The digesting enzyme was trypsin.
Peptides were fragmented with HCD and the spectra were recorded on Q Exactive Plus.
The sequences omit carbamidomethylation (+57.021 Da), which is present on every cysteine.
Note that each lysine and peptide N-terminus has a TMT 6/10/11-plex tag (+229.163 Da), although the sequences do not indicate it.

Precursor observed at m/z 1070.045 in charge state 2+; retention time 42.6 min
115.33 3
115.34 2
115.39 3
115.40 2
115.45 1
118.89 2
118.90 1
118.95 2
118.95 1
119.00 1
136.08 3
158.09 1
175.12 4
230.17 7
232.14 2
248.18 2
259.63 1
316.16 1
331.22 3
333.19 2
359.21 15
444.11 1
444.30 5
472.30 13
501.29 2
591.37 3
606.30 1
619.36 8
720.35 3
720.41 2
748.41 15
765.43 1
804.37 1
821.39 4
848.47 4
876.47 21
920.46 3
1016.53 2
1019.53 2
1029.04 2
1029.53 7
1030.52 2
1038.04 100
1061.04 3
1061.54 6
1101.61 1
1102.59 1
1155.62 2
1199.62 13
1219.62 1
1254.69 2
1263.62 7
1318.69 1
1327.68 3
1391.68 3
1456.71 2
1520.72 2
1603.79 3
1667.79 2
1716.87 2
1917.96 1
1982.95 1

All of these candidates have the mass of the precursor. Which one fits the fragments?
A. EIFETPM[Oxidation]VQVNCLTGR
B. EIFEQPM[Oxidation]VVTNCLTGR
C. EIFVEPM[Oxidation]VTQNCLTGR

EIFEQPM[Oxidation]VVTNCLTGR, labeled B. Matched b and y fragment ions: 12 for A, 19 for B and 10 for C.

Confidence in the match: 0.99
Peak labels: 175.12 [y(1) +R], 232.14 [y(2) +G], 333.19 [y(3) +T], 606.30 [y(5) +CL], 720.35 [y(6) +N], 821.39 [y(7) +T], 920.46 [y(8) +V], 1019.53 [y(9) +V], 1263.62 [y(11) +PM[Oxidation]], 1391.68 [y(12) +Q], 1520.72 [y(13) +E], 1667.79 [y(14) +F], 359.21 [b(1) +E], 472.30 [b(2) +I], 619.36 [b(3) +F], 748.41 [b(4) +E], 876.47 [b(5) +Q], 1219.62 [b(8) +PM[Oxidation]V], 1318.69 [b(9) +V], 158.09 [y(1)-NH3], 316.16 [y(3)-NH3], 804.37 [y(7)-NH3], 1199.62 [y(11)-CH4SO], 1327.68 [y(12)-CH4SO], 1456.71 [y(13)-CH4SO], 1603.79 [y(14)-CH4SO], 1716.87 [y(15)-CH4SO], 1155.62 [b(8)-CH4SO], 1254.69 [b(9)-CH4SO], 331.22 [a(1)], 444.30 [a(2)], 591.37 [a(3)], 720.41 [a(4)], 848.47 [a(5)], 1038.04 [precursor-CH4SO^2], 1061.04 [precursor-H2O^2], 1061.54 [precursor-NH3^2], 230.17 [tag ion]